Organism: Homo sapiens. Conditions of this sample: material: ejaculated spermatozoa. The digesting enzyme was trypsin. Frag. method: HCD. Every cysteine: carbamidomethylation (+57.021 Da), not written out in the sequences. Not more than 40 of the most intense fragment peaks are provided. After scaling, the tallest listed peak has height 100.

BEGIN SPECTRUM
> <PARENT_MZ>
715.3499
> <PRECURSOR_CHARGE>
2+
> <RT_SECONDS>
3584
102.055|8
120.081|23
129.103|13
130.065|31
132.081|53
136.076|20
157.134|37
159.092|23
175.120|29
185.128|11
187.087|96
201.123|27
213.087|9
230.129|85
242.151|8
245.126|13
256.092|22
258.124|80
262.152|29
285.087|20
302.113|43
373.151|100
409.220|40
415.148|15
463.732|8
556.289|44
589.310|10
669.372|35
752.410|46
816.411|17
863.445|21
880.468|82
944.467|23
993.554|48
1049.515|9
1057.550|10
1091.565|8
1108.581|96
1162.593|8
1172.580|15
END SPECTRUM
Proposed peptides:
* AWDIQM[Oxidation]LFFSR, probability 0.99
Modified residues: oxidation on M6 | Calculated monoisotopic mass: 1428.6860 Da | Precursor error: -0.5 ppm | Backbone bonds with an ion: 9 of 10 | Observed mass: 1428.685 Da
What each peak is: y1 at 175.12, y2 at 262.15, y3 at 409.22, y4 at 556.29, y5 at 669.37, y6 at 816.41, y7 at 944.47, y8 at 1057.55, y9 at 1172.58, b2 at 258.12, b3 at 373.15, y2-17 at 245.13, y6-64 at 752.41, y7-64 at 880.47, y7-18^2 at 463.73, y8-64 at 993.55, y9-64 at 1108.58, a2 at 230.13, int. IQ at 242.15, int. WD at 302.11, immonium F at 120.08, immonium W at 159.09